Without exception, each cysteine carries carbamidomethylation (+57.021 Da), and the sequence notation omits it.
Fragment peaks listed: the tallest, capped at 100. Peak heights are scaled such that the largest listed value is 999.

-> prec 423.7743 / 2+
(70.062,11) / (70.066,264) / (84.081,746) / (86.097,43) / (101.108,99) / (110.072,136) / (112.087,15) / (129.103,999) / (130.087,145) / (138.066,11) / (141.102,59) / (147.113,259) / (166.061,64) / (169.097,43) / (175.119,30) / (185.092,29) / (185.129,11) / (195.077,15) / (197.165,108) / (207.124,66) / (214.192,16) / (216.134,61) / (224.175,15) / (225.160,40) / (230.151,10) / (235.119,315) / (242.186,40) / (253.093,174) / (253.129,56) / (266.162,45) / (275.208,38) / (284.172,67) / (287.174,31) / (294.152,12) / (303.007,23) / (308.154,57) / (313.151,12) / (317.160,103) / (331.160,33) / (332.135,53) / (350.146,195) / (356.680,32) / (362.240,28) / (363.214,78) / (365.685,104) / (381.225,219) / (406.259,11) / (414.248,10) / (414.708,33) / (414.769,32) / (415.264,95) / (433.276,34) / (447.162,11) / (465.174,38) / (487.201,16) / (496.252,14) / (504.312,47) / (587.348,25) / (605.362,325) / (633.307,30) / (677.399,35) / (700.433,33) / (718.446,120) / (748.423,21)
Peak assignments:
147.113	y1 +K
275.208	y2 +K
362.240	y3 +S
433.276	y4 +A
504.312	y5 +A
605.362	y6 +T
718.446	y7 +I
242.186	b2 +KI
700.433	b7
129.103	y1-H2O
130.087	y1-NH3
587.348	y6-H2O
224.175	b2-H2O
225.160	b2-NH3
101.108	a1
214.192	a2
414.769	precursor-H2O(2+)
415.264	precursor-NH3(2+)
331.160	int TAAS
84.081	immonium K-NH3
86.097	immonium L/I
Proposed peptide: KITAASKK, probability 99%
Modifications: none
Formula: C37H71N11O11
Calculated monoisotopic mass: 845.5335 Da
Matched intensity: 54%
Bond coverage: 7 of 7
Protein: Large ribosomal subunit protein eL14 (RPL14, P50914)
Protein positions: 165-172
Precursor neutral mass: 845.534 Da

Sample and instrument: The specimen is from Homo sapiens. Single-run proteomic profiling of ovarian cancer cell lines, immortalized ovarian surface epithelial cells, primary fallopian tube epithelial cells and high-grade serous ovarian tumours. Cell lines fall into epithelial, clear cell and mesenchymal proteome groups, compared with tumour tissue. Digestion enzyme: trypsin. Fragmentation used: HCD.